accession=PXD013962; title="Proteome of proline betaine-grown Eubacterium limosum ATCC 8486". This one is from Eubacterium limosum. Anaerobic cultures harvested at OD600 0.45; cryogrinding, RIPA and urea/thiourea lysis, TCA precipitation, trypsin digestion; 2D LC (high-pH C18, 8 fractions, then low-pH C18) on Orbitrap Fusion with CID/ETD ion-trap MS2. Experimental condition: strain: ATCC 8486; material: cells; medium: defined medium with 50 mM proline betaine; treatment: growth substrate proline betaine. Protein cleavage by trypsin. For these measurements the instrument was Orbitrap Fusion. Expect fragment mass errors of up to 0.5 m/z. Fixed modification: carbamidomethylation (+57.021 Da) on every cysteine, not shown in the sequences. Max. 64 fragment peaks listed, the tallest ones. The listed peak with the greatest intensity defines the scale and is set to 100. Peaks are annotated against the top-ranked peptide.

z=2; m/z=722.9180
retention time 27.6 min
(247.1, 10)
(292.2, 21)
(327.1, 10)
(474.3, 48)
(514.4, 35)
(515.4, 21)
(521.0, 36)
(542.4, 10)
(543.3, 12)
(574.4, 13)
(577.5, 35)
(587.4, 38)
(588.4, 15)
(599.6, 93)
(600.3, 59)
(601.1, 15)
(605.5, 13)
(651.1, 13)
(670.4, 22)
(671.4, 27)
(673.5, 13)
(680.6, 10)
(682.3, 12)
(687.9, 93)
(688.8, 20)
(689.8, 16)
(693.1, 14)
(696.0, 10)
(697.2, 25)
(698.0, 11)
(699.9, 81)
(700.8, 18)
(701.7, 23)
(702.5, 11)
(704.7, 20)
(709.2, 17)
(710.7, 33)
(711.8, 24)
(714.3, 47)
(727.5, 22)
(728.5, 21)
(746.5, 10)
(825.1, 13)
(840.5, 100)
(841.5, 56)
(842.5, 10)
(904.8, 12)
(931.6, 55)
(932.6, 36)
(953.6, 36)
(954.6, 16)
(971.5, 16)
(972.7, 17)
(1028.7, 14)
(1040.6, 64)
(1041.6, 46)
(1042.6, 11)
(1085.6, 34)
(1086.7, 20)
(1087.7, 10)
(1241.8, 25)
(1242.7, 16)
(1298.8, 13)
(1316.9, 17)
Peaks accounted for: b3+ 292.2; b5-H2O+ 474.3; y5+ 514.4; y10++ 521.0; y11++ 577.5; b6-H2O+ 587.4; b6-H2O+ 13C 588.4; b6+ 605.5; y12++ 651.1; y6+ 670.4; p-H2O++ 714.3; y7+ 727.5; y8+ 840.5; y8+ 13C 841.5; b9+ 931.6; b9+ 13C 932.6; y9+ 953.6; y9+ 13C 954.6; b10+ 1028.7; y10+ 1040.6; y10+ 13C 1041.6; b12+ 1241.8; b12+ 13C 1242.7; b13+ 1298.8
Top hit: SGFISIIGRPNVGK (firm)
PTMs: none | Formula: C65H109N19O18 | Theoretical neutral mass: 1443.8198 Da | Error: +1.1 ppm | Observed mass: 1443.821 Da